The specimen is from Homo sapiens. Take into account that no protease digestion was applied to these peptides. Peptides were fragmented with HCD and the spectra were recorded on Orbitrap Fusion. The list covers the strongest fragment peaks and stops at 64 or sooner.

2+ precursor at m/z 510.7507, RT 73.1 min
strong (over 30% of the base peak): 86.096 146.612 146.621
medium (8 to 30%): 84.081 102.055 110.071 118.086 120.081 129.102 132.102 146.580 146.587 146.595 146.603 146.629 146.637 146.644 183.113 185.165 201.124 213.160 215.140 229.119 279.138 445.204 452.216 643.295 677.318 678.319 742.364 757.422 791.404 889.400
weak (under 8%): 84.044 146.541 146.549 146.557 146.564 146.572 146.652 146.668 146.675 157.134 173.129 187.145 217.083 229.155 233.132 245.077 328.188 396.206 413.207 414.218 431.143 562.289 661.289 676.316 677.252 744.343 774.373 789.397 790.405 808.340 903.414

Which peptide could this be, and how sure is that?
VLDEADVM[Oxidation]I (prob. 0.99)

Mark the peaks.
132.10 → y_1
279.14 → y_2
808.34 → y_7
213.16 → b_2
328.19 → b_3
643.30 → b_6
742.36 → b_7
889.40 → b_8
215.14 → y_2-CH4SO
744.34 → y_7-CH4SO
903.41 → y_8-H2O
185.17 → a_2
431.14 → int. DEAD
84.04 → immonium E-H2O
86.10 → immonium L/I
102.06 → immonium E

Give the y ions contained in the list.
y1, y2 and y7.

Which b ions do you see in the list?
b2, b3, b6, b7 and b8.